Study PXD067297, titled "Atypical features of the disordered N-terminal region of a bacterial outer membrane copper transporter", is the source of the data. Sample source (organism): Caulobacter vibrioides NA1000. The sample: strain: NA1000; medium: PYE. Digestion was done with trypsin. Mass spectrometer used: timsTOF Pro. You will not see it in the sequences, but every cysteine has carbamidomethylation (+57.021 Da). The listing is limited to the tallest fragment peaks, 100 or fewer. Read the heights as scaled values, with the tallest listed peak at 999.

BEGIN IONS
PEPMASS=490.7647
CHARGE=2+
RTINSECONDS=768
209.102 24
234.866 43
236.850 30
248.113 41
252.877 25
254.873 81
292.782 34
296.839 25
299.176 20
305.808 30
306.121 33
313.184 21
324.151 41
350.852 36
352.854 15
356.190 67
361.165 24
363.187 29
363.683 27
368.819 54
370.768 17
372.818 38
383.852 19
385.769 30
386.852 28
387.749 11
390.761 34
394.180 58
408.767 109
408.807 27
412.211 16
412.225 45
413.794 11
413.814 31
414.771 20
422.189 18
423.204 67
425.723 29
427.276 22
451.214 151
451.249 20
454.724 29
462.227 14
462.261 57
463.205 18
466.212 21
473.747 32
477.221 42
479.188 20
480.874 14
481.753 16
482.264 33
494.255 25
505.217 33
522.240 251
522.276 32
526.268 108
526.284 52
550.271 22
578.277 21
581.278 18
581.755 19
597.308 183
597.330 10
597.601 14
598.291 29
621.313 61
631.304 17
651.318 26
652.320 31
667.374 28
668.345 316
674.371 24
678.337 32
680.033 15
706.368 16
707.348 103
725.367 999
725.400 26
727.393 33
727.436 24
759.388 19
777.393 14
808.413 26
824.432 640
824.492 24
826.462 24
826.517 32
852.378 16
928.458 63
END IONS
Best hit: GVVGAANHAGK - 99%
Calculated monoisotopic mass: 979.5199 Da
Error: -5.2 ppm
Intensity explained: 49%
Bonds covered: 9 of 10
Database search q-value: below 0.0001
Termini: one end was not made by the enzyme
Peak annotations:
* 725.367 = y8
* 824.432 = y9
* 668.345 = y7
* 597.308 = y6
* 526.268 = y5
* 394.180 = AANH internal
* 462.261 = y10^2+
* 412.225 = y4
* 363.187 = y8^2+
* 651.318 = y7-NH3
* 209.102 = HA internal
* 313.184 = b4
* 759.388 = b9-H2O
* 481.753 = precursor-H2O^2+
* 706.368 = b8
* 777.393 = b9